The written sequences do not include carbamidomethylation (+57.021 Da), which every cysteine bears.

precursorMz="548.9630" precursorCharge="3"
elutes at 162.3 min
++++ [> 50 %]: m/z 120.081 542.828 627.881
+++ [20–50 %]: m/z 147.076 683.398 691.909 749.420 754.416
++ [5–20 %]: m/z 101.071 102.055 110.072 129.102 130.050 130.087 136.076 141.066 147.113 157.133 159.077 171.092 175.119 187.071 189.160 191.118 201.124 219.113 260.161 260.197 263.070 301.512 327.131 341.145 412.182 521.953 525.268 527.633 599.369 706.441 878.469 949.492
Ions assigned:
y(1) +R: 175.119
y(9)^2: 542.828
y(10)^2 +I: 599.369
y(11)^2 +G: 627.881
y(12)^2 +Q: 691.909
y(13)^2 +D: 749.420
b(2) +M[+15.9949]D: 263.070
y(12)-NH3^2: 683.398
b(3)-CH4SO: 327.131
prec-CH4SO^3: 527.633
imm(Q): 101.071
imm(E): 102.055
Proposed peptide: M[+15.9949]DQGIGLVLEELRR, strong, 90%
Modified residues: oxidation on M1; Formula: C69H121N21O23S; Calculated monoisotopic mass: 1643.8665 Da; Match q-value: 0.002; Protein: N-sulfoglucosamine sulfohydrolase (SGSH, A0A8V1AHD9); Protein positions: 320-333

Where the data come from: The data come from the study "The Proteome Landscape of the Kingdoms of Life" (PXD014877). Digested with trypsin. Acquired on Q Exactive with HCD.